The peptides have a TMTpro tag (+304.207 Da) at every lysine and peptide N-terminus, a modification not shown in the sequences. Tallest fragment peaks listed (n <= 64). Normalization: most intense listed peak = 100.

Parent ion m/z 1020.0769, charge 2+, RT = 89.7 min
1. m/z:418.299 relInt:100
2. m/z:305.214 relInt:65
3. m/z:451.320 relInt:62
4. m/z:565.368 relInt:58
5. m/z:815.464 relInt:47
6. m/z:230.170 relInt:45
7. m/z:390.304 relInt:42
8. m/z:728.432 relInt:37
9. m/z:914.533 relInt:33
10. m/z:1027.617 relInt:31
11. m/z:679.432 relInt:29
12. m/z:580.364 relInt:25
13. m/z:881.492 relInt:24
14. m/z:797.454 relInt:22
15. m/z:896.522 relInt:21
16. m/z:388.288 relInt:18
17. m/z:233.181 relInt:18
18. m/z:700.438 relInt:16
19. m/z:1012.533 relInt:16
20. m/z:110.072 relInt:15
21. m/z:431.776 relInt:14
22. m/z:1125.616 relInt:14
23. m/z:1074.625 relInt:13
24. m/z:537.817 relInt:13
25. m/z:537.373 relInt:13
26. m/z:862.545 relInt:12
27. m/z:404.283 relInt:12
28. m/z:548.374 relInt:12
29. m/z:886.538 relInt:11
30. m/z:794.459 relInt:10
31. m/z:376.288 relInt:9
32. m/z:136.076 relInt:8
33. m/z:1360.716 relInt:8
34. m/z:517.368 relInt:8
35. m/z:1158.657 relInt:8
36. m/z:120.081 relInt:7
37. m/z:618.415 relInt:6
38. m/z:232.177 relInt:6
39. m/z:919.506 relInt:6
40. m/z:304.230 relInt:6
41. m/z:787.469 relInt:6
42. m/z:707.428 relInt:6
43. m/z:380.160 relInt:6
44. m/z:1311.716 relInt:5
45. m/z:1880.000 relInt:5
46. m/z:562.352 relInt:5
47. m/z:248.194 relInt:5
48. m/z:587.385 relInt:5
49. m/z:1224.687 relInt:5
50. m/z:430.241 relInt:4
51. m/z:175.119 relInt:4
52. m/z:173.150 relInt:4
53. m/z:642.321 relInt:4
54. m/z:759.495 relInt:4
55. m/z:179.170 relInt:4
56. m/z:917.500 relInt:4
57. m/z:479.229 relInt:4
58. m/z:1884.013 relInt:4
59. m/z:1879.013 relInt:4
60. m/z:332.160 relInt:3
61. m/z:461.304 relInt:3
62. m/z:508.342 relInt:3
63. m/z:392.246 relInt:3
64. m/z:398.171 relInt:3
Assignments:
| m/z | ion |
|---|---|
| 120.081 | imm(F) |
| 136.076 | imm(Y) |
| 305.214 | cleaved tag |
| 380.160 | int(FYS-H2O) |
| 390.304 | a1 |
| 398.171 | int(FYS) |
| 418.299 | b1 |
| 451.320 | y1 |
| 537.373 | a2 |
| 562.352 | y2-H2O |
| 565.368 | b2 |
| 580.364 | y2 |
| 679.432 | y3 |
| 700.438 | a3 |
| 728.432 | b3 |
| 787.469 | a4 |
| 794.459 | y4 |
| 797.454 | b4-H2O |
| 815.464 | b4 |
| 881.492 | y5 |
| 886.538 | a5 |
| 896.522 | b5-H2O |
| 914.533 | b5 |
| 1012.533 | y6 |
| 1027.617 | b6 |
| 1125.616 | y7 |
| 1158.657 | b7 |
| 1224.687 | y8 |
| 1311.716 | y9 |
| 1360.716 | b9 |
First choice: LFYSVLMSDVEK
How sure: 0.99
Formula: C82[13C]14H153N15[15N]4O26S
Calculated mass: 2038.1306 Da
Precursor mass error: +4.2 ppm
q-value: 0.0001

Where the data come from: This sample is of Mus musculus origin. Recorded for this sample: run type: fraction series; material: liver; fraction: 15. The proteins had been digested by trypsin. Instrument = Orbitrap Exploris 480; fragmentation = HCD.